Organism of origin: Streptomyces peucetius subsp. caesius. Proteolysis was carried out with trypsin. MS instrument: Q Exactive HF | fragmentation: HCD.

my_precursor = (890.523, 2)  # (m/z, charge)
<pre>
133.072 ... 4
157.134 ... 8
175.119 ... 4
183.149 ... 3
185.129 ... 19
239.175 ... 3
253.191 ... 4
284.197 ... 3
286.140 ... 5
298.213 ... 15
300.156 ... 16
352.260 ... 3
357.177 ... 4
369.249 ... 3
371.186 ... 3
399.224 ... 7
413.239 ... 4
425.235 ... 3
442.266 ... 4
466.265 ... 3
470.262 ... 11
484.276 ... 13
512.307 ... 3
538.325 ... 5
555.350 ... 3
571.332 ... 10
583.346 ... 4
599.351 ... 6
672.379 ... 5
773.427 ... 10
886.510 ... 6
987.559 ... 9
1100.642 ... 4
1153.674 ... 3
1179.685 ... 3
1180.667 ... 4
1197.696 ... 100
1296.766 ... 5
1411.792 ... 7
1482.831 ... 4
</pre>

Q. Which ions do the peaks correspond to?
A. 157.134 [a(2)] | 175.119 [y(1)] | 185.129 [b(2)] | 286.140 [internal ADV] | 298.213 [b(3)] | 300.156 [internal LAD] | 357.177 [internal TTPG] | 369.249 [b(4)] | 399.224 [internal LADV] | 413.239 [internal LLAD] | 466.265 [b(5)-H2O] | 484.276 [b(5)] | 555.350 [a(6)] | 571.332 [y(6)] | 583.346 [b(6)] | 599.351 [y(12)(2+)] | 672.379 [y(7)] | 773.427 [y(8)] | 886.510 [y(9)] | 987.559 [y(10)] | 1100.642 [y(11)] | 1179.685 [y(12)-H2O] | 1180.667 [y(12)-NH3] | 1197.696 [y(12)] | 1296.766 [y(13)] | 1411.792 [y(14)] | 1482.831 [y(15)]

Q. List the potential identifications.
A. {"ALLADVPLTLTTPGGGKR": "99%"}

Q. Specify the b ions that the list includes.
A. b2, b3, b4, b5 and b6.

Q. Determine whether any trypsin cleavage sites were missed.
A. The number of missed sites is 1: after K17.

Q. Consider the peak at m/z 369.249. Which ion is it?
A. The peak at m/z 369.249 belongs to b(4), i.e. the first 4 residues (ALLA), charge 1+.

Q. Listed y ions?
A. y1, y6, y7, y8, y9, y10, y11, y12, y13, y14 and y15.